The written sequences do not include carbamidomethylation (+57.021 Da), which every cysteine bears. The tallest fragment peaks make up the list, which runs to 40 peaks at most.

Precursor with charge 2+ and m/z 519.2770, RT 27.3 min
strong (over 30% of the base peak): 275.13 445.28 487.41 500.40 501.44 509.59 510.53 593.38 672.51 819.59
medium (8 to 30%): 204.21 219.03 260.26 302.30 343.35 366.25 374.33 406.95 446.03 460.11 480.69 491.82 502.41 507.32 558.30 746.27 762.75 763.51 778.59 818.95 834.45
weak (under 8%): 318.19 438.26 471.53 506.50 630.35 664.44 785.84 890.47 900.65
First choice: M[+15.9949]AFNIAVAGK
Estimated probability: 99%
Other contenders: none
Modifications: oxidation on M1 | Error: +1.8 ppm | Matched intensity: 44% | Neutral mass: 1036.539 Da | Residues the ladder does not order: G9-K10
Peak assignments:
204.21,y2+
275.13,y3+
374.33,y4+
445.28,y5+
558.30,y6+
672.51,y7+
819.59,y8+
890.47,y9+
219.03,b2+
366.25,b3+
593.38,b5+
664.44,b6+
834.45,b8+
510.53,precursor-H2O++

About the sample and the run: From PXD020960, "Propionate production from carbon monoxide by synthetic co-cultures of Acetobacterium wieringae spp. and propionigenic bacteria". Species in the dataset: Acetobacterium wieringae and Anaerotignum neopropionicum DSM 3847. Sample conditions: strain: Acetobacterium wieringae strain JM + Anaerotignum neopropionicum DSM 3847; material: cell pellet; treatment: carbon monoxide with 20 mM acetate; medium: basal medium with 1 mM formate, 0.1 g/L yeast extract, 20 mM acetate, CO/N2/CO2 (50:30:20) headspace; time: day 15; extract: SDS lysate, in-gel trypsin digest; fraction: gel slice 3. The digestion used trypsin. Run on LTQ Orbitrap, fragmented with CID. Fragments were measured at unit resolution, so match them within 0.5 m/z.